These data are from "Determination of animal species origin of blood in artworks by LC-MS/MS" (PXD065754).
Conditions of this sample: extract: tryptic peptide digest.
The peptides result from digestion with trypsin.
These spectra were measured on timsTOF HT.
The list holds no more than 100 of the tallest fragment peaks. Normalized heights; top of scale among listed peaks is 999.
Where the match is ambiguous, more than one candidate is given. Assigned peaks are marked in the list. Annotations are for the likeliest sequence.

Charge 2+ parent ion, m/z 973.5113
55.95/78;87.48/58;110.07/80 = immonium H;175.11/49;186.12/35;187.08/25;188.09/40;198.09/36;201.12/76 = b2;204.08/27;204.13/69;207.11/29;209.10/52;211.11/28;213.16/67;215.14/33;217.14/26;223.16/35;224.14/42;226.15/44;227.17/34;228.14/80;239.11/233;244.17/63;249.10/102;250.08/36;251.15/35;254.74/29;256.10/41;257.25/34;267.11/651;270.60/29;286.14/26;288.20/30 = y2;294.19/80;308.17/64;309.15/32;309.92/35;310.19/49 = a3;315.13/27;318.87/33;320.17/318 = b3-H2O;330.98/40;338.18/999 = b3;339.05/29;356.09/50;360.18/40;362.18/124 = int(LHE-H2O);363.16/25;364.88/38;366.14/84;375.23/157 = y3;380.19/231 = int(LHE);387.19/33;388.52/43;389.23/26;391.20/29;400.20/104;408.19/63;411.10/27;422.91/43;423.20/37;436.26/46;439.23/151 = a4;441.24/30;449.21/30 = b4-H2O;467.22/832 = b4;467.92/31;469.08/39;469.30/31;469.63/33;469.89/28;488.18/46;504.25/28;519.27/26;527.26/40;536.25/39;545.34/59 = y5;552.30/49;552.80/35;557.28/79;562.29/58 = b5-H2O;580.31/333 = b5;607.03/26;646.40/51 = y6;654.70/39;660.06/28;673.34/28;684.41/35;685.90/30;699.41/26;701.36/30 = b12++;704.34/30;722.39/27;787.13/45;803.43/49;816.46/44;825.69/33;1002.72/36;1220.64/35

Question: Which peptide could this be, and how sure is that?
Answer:
  SLHELFGDKLC(+57.02)TVASLR: 0.90

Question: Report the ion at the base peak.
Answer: The peak at m/z 338.18 is b3: the first 3 residues (SLH), charge 1+.

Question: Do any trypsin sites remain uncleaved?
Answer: 1 altogether: after K9.

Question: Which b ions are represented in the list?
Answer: b2, b3, b4, b5 and b12.